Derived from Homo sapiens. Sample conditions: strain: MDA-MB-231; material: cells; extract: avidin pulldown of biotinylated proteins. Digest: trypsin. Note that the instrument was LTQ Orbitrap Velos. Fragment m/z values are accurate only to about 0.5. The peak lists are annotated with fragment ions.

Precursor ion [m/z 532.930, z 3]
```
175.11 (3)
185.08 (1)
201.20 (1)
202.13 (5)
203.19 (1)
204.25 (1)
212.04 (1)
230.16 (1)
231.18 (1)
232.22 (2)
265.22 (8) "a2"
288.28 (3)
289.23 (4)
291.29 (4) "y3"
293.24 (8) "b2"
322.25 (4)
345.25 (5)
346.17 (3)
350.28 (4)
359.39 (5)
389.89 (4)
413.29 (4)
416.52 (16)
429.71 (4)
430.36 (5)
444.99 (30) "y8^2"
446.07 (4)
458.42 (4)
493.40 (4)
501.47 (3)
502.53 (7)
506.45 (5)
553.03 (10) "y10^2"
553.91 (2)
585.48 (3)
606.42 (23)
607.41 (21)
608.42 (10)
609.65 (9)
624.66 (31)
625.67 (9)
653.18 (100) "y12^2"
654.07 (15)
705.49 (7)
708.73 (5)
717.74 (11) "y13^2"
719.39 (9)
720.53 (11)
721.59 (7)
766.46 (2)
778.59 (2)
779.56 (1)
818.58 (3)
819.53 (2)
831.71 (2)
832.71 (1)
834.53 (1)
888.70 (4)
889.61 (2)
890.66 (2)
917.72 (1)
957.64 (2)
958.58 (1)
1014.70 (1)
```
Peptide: YESLTDPSKLD[+57.0215]SGK (confidence 0.30) / YESLTD[+57.0215]PSKLDSGK (confidence 0.30) / YESLTDPSK[+57.0215]LDSGK (confidence 0.15)
The doubt is over which residue is modified.
Measured neutral mass: 1595.768 Da